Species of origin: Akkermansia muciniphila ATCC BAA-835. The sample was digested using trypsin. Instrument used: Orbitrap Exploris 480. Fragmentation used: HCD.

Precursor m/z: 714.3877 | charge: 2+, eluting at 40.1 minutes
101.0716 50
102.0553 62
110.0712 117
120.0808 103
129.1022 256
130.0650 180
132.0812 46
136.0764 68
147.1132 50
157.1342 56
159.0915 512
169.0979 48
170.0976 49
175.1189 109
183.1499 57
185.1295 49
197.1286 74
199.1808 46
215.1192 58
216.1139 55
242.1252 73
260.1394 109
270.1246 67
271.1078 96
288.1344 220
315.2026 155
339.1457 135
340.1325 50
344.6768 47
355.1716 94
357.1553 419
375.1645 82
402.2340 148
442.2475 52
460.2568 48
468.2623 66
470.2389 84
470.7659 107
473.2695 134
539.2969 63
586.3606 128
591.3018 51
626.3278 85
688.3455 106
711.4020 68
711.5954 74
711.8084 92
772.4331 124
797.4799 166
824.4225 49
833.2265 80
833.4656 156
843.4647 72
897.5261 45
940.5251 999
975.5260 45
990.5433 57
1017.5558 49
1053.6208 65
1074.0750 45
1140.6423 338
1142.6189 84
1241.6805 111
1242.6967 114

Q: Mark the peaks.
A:
mz,ion
940.5251,y9
159.0915,immonium W
357.1553,b3-H2O
1140.6423,y11
129.1022,y1-H2O
288.1344,b2
315.2026,y3
402.2340,y4
473.2695,y5
586.3606,y6
772.4331,y7
1241.6805,y12
260.1394,a2
470.7659,y9++
626.3278,internal PAWLAS
470.2389,b4-H2O
375.1645,b3
843.4647,y8
270.1246,b2-H2O
468.2623,internal LPAW
1053.6208,y10
539.2969,internal PAWLA
157.1342,internal LA-CO
442.2475,internal AWLA
147.1132,y1
185.1295,internal LA
824.4225,b7-H2O
169.0979,internal PA

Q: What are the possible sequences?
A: {"WTSLPAWLASPAK": 0.99}